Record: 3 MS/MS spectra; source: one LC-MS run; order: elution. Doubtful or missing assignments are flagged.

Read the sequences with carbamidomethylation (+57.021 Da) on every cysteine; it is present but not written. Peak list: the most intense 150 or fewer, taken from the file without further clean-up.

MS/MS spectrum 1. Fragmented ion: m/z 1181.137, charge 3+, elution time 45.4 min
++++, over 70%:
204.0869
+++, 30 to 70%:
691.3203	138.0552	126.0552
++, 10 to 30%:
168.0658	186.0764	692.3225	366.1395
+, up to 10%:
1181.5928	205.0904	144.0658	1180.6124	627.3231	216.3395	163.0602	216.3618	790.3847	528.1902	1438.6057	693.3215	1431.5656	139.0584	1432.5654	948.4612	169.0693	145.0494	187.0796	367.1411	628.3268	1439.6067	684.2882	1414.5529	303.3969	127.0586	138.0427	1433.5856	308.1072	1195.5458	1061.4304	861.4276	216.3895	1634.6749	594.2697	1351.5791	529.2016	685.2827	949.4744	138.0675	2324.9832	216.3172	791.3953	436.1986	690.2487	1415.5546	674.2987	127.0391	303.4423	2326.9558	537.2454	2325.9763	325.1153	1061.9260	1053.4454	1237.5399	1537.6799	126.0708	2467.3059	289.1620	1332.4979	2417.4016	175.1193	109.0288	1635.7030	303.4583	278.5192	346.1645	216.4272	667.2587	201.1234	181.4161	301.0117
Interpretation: no reliable match

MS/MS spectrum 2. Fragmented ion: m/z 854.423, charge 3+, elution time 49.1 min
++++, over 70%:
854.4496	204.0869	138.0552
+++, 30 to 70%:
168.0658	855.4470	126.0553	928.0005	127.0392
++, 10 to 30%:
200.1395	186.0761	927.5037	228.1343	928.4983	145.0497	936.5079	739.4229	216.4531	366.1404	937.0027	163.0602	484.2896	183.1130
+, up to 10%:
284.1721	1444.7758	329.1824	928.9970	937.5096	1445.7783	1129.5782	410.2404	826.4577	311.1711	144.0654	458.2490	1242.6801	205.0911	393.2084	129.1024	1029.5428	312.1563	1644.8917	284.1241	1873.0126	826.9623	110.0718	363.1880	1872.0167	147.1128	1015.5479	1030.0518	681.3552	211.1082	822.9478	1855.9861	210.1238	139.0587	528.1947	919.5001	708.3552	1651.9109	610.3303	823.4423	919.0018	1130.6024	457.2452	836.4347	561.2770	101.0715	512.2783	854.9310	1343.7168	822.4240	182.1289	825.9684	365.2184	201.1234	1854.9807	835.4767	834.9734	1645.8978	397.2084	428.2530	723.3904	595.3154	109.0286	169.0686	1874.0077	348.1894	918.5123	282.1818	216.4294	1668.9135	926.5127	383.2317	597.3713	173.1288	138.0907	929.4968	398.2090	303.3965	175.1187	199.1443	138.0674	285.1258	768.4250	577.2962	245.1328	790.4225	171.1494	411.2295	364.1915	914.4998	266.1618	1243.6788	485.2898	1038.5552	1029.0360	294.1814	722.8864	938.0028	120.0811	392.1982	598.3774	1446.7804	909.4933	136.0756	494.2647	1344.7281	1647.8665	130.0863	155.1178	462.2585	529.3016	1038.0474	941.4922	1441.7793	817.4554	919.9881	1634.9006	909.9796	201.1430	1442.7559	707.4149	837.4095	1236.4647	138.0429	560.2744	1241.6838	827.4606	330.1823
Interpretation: QVTVTTLNTN[Glycan:HexNAc2Hex3]ISIHK (fairly confident)
Intensity explained: 44% | Cleavages seen: 8 of 14
Peak identities: 204.0869 (oxonium HexNAc), 138.0552 (oxonium HexNAc fragment), 168.0658 (oxonium HexNAc-2H2O), 200.1395 (a2), 186.0761 (oxonium HexNAc-H2O), 228.1343 (b2), 936.5079 (Y1^2), 366.1404 (oxonium HexHexNAc), 937.0027 (Y1^2 iso1), 484.2896 (y4), 183.1130 (internal VT-H2O), 284.1721 (y2), 329.1824 (b3), 937.5096 (Y1^2 iso2), 410.2404 (b4-H2O), 311.1711 (b3-H2O), 144.0654 (oxonium HexNAc fragment), 205.0911 (oxonium HexNAc iso1), 129.1024 (y1-H2O), 312.1563 (b3-NH3), 1873.0126 (Y1 iso1), 110.0718 (Imm-H), 1872.0167 (Y1), 147.1128 (y1), 211.1082 (b2-NH3), 210.1238 (b2-H2O), 139.0587 (oxonium HexNAc fragment iso1), 528.1947 (oxonium Hex2HexNAc), 101.0715 (a1), 512.2783 (b5-NH3), 201.1234 (internal VT), 835.4767 (Y0^2 iso1), 834.9734 (Y0^2), 428.2530 (b4), 169.0686 (oxonium HexNAc-2H2O iso1), 1874.0077 (Y1 iso2), 1668.9135 (Y0), 926.5127 (y8), 597.3713 (y5), 173.1288 (internal VT-CO), 411.2295 (b4-NH3), 266.1618 (y2-H2O), 485.2898 (y4 iso1), 598.3774 (y5 iso1), 130.0863 (y1-NH3), 201.1430 (a2 iso1), 330.1823 (b3 iso1)

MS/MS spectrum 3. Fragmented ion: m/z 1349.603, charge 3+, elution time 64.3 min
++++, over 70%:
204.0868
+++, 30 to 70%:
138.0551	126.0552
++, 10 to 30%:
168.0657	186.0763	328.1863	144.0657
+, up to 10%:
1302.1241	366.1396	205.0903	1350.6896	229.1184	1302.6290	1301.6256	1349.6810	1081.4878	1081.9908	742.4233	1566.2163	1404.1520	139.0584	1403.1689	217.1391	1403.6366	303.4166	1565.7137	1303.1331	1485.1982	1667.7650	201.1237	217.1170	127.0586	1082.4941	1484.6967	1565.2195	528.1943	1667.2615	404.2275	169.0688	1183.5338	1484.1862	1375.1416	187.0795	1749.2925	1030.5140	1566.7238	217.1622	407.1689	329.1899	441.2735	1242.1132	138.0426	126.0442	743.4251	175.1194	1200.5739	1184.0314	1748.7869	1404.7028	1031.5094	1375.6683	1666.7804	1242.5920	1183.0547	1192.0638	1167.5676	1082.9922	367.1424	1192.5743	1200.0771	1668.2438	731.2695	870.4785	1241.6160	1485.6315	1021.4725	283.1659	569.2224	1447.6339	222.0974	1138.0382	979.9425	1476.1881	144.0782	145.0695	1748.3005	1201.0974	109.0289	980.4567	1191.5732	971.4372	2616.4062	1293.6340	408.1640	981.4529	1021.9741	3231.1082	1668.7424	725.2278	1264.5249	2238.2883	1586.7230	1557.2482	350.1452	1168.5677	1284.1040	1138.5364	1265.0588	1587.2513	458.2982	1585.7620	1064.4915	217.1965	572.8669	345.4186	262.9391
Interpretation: DLVIPGWNSSYHCQPQITQR, glycosylated (about 1648 Da of glycan, composition uncertain) (fairly confident)
Peak identities: 204.0868 (oxonium HexNAc), 138.0551 (oxonium HexNAc fragment), 168.0657 (oxonium HexNAc-2H2O), 186.0763 (oxonium HexNAc-H2O), 328.1863 (b3), 144.0657 (oxonium HexNAc fragment), 1302.1241 (Y1^2 iso1), 366.1396 (oxonium HexHexNAc), 205.0903 (oxonium HexNAc iso1), 229.1184 (b2), 1302.6290 (Y1^2 iso2), 1301.6256 (Y1^2), 742.4233 (y6), 1566.2163 (Y4^2 iso2), 139.0584 (oxonium HexNAc fragment iso1), 1403.1689 (Y2^2), 1565.7137 (Y4^2 iso1), 1303.1331 (Y1^2 iso3), 1485.1982 (Y3^2 iso2), 201.1237 (a2), 1484.6967 (Y3^2 iso1), 1565.2195 (Y4^2), 528.1943 (oxonium Hex2HexNAc), 404.2275 (y3), 169.0688 (oxonium HexNAc-2H2O iso1), 1484.1862 (Y3^2), 187.0795 (oxonium HexNAc-H2O iso1), 1030.5140 (y8), 1566.7238 (Y4^2 iso3), 329.1899 (b3 iso1), 441.2735 (b4), 743.4251 (y6 iso1), 175.1194 (y1), 1031.5094 (y8 iso1), 367.1424 (oxonium HexHexNAc iso1), 145.0695 (oxonium HexNAc fragment iso1)

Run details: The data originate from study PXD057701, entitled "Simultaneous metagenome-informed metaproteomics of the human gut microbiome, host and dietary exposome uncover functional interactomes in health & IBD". The study covers Homo sapiens and Mus musculus. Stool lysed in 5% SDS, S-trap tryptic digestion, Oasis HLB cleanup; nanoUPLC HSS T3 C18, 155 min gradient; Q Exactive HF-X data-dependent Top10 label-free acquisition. Enzymatic digestion was performed using trypsin. MS2 fragmentation method: HCD.